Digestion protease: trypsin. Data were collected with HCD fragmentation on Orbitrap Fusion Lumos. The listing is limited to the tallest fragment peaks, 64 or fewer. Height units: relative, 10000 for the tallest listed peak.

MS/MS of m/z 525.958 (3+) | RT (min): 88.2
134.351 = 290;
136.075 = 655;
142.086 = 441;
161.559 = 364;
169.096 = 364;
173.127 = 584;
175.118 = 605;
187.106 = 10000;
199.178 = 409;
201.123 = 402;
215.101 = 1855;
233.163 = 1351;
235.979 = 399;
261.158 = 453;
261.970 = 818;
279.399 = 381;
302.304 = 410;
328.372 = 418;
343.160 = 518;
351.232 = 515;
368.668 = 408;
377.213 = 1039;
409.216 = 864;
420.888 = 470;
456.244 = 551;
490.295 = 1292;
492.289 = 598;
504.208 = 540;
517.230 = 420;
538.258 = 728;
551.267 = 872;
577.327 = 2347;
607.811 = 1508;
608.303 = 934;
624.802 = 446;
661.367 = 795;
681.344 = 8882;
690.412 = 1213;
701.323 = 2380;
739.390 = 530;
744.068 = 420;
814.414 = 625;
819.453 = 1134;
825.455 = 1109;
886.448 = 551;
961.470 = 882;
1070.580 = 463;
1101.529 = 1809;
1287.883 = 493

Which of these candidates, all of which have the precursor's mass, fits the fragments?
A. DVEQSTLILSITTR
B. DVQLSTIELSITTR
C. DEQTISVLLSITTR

It is B, DVQLSTIELSITTR. b and y ions matched: 7 for A, 10 for B and 6 for C.

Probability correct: 99%
Explained peaks: 175.118 is y1, 187.106 is a2, 215.101 is b2, 343.160 is b3, 377.213 is y3, 456.244 is b4, 490.295 is y4, 577.327 is y5, 690.412 is y6, 739.390 is b7-H2O, 819.453 is y7, 886.448 is b8